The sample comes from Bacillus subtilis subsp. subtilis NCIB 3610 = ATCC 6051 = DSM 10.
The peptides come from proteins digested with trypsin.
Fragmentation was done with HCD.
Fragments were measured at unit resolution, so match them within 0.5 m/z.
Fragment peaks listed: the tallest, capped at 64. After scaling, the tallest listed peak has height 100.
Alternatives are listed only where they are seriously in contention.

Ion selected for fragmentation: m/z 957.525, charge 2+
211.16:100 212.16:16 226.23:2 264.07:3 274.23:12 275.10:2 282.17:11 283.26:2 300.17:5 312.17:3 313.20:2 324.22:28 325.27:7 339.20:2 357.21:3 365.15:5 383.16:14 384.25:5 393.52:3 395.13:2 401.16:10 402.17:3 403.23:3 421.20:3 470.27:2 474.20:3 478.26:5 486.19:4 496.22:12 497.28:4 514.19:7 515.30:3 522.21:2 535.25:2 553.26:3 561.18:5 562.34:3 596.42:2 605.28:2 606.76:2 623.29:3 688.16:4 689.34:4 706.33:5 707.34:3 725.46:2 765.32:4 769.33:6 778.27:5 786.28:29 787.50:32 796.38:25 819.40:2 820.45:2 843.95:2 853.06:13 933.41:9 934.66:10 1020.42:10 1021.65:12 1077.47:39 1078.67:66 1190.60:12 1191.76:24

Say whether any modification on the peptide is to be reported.
Modifications to report: none.

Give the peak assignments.
b2+	211.16
y2+	274.23
b3+	324.22
b4+	421.20
y4+	474.20
b5+	522.21
y5+	561.18
b6-H2O+	605.28
b6+	623.29
y6+	689.34
b7-H2O+	706.33
y7-NH3+	769.33
y7+	786.28
y15++	796.38
b8-H2O+	819.40
y8+	933.41
y9+	1020.42
y10+	1077.47
y11+	1190.60

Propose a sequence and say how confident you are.
PLLPTTTIGSFPQSAEVR (very strong)

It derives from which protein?
5-methyltetrahydropteroyltriglutamate--homocysteine methyltransferase (metE, P80877), residues 428 to 445.

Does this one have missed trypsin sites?
Missed sites: 0.

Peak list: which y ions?
y2, y4, y5, y6, y7, y8, y9, y10, y11 and y15.

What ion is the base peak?
m/z 211.16 is labelled b2+, which refers to the first 2 residues (PL), charge 1+.